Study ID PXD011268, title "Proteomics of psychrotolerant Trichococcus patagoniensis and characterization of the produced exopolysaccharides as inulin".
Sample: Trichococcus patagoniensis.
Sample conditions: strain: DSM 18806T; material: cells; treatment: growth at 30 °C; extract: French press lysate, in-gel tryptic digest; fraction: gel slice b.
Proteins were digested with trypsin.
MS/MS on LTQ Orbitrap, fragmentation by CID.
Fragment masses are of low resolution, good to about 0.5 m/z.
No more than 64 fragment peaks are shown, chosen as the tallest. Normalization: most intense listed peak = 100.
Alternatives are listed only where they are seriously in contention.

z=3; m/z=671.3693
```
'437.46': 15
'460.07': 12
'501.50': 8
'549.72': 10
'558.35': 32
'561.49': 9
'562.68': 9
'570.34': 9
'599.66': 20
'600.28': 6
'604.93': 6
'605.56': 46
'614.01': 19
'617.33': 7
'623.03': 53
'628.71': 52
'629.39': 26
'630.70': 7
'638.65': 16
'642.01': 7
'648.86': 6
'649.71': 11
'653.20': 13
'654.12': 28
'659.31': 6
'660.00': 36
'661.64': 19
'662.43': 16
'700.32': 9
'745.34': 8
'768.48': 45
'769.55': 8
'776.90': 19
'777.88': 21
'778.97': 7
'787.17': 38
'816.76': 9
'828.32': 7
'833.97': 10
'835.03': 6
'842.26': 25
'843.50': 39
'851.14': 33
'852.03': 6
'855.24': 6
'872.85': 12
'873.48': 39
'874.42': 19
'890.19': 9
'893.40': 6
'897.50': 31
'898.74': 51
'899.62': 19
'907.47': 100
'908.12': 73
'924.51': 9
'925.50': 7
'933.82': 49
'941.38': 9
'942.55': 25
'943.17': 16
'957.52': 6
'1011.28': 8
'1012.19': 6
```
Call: VVLQGRDENKGSLRPSEK
Estimated confidence: 0.99
Alternative assignments: none
Modifications: none
Chemical formula: C84H146N28O29
Theoretical neutral mass: 2011.0811 Da
Error: +2.5 ppm
Source protein: Phosphoserine phosphatase (C8U37_11423, A0A2T5IHH9)
Residues: 373-390
Precursor neutral mass: 2011.086 Da
Stretches of unproven order: G5-D7, G11-R14, P15-E17
Assignments:
```
'437.46': 15 <y8++>
'460.07': 12 <y4+>
'501.50': 8 <y9++>
'549.72': 10 <?>
'558.35': 32 <y10++>
'561.49': 9 <b10-H2O++>
'562.68': 9 <?>
'570.34': 9 <b10++>
'599.66': 20 <?>
'600.28': 6 <?>
'604.93': 6 <?>
'605.56': 46 <y16+++>
'614.01': 19 <?>
'617.33': 7 <?>
'623.03': 53 <y11++>
'628.71': 52 <?>
'629.39': 26 <?>
'630.70': 7 <?>
'638.65': 16 <y17+++>
'642.01': 7 <?>
'648.86': 6 <?>
'649.71': 11 <?>
'653.20': 13 <?>
'654.12': 28 <?>
'659.31': 6 <?>
'660.00': 36 <?>
'661.64': 19 <?>
'662.43': 16 <?>
'700.32': 9 <?>
'745.34': 8 <?>
'768.48': 45 <b7+>
'769.55': 8 <b7+ iso1>
'776.90': 19 <b14++>
'777.88': 21 <?>
'778.97': 7 <?>
'787.17': 38 <y14++>
'816.76': 9 <?>
'828.32': 7 <?>
'833.97': 10 <?>
'835.03': 6 <?>
'842.26': 25 <?>
'843.50': 39 <?>
'851.14': 33 <y15++>
'852.03': 6 <?>
'855.24': 6 <?>
'872.85': 12 <?>
'873.48': 39 <y8+>
'874.42': 19 <y8+ iso1>
'890.19': 9 <?>
'893.40': 6 <?>
'897.50': 31 <b8+>
'898.74': 51 <?>
'899.62': 19 <?>
'907.47': 100 <y16++>
'908.12': 73 <?>
'924.51': 9 <b17-H2O++>
'925.50': 7 <?>
'933.82': 49 <b17++>
'941.38': 9 <?>
'942.55': 25 <?>
'943.17': 16 <?>
'957.52': 6 <?>
'1011.28': 8 <?>
'1012.19': 6 <?>
```